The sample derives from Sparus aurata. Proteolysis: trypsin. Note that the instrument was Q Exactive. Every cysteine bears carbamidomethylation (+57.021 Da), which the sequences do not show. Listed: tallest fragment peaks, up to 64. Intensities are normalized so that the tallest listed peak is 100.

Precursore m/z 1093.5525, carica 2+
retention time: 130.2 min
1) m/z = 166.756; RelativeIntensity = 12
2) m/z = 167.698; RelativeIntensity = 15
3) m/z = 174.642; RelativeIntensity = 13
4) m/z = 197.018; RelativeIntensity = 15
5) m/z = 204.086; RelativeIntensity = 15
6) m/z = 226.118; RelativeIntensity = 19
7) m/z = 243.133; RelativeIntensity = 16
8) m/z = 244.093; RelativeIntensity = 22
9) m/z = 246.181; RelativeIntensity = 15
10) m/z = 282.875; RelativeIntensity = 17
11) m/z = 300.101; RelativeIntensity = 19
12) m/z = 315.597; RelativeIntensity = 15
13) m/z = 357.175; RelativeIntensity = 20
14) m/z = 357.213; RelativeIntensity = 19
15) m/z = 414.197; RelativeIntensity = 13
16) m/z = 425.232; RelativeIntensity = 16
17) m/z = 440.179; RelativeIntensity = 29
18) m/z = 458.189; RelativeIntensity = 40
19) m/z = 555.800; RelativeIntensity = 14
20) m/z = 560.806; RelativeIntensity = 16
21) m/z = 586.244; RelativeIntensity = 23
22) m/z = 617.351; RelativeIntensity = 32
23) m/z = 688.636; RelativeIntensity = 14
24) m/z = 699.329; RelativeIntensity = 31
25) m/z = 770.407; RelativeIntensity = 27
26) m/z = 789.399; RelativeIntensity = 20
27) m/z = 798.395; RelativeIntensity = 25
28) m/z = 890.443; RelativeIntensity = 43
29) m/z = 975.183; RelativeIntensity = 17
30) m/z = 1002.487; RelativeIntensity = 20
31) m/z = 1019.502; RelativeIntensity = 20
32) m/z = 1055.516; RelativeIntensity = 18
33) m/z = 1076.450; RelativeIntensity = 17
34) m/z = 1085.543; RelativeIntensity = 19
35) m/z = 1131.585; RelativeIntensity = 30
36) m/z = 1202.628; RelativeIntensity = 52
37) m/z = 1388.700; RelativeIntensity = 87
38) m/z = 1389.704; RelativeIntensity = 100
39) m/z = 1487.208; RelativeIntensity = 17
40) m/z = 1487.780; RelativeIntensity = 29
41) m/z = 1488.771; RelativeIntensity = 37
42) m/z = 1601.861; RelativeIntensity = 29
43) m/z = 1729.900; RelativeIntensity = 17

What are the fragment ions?
1389.704 → y12 iso1
1388.700 → y12
1202.628 → y11
890.443 → y8
458.189 → b4
1488.771 → y13 iso1
617.351 → y5
699.329 → b6
1131.585 → y10
440.179 → b4-H2O
1487.780 → y13
770.407 → a7
798.395 → b7
586.244 → b5
244.093 → int DQ
357.175 → int DQL
789.399 → y7
357.213 → y3-H2O
1055.516 → b9
243.133 → int LE
246.181 → y2

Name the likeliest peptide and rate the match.
(+42.01)-GDKDQLVWALQTGDLEEVK
Assignment confidence: 99%

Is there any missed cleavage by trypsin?
1, located after K3.

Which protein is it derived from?
Myotrophin (MTPN, A0A671WRJ5), residues 2 to 20.